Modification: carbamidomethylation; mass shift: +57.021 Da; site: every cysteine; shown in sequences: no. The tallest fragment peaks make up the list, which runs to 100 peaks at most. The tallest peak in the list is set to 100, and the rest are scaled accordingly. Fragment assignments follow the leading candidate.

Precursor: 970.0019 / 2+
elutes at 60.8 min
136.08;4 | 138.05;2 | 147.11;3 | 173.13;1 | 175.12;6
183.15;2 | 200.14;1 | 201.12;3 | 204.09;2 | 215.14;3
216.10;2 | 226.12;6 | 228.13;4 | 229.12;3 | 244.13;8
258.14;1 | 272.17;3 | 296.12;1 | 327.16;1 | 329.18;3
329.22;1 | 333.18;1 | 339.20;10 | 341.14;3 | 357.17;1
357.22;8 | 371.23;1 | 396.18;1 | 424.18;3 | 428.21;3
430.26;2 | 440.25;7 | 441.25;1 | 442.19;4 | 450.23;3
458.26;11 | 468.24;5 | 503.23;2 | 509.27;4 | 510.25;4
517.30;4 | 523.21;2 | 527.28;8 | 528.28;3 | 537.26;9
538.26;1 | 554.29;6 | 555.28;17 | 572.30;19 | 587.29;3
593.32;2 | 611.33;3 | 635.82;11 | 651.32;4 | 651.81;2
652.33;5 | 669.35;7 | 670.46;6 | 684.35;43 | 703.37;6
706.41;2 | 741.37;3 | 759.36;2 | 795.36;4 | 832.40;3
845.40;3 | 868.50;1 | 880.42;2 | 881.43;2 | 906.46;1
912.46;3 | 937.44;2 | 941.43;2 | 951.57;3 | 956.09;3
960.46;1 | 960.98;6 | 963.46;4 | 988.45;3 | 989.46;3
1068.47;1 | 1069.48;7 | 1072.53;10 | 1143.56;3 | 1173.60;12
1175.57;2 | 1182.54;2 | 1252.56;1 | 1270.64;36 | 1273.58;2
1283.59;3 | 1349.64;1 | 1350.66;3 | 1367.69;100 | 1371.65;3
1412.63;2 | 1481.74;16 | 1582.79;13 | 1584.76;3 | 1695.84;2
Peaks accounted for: 175.12 [y(1)], 333.18 [y(3)], 703.37 [y(7)], 963.46 [y(9)], 1173.60 [y(11)], 587.29 [y(11)^2+], 1270.64 [y(12)], 635.82 [y(12)^2+], 1367.69 [y(13)], 684.35 [y(13)^2+], 1481.74 [y(14)], 741.37 [y(14)^2+], 1582.79 [y(15)], 244.13 [b(2)], 357.22 [b(3)], 458.26 [b(4)], 572.30 [b(5)], 669.35 [b(6)], 1350.66 [y(13)-NH3], 226.12 [b(2)-H2O], 339.20 [b(3)-H2O], 440.25 [b(4)-H2O], 555.28 [b(5)-NH3], 652.33 [b(6)-NH3], 329.22 [a(3)], 430.26 [a(4)], 215.14 [LT internal], 216.10 [TN internal]
Candidate: DKLTNPPPLMEGEALASR
Estimated confidence: 99%
Chemical formula: C83H139N23O28S | Monoisotopic mass: 1937.9881 Da | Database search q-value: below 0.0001 | Residues the ladder does not order: D1-K2, P8-L9, M10-E11, G12-L15, A16-S17

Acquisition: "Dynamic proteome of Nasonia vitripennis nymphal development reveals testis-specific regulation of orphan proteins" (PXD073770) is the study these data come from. The sample originates from Nasonia vitripennis. Cleaved with trypsin. Acquisition instrument: Q Exactive HF.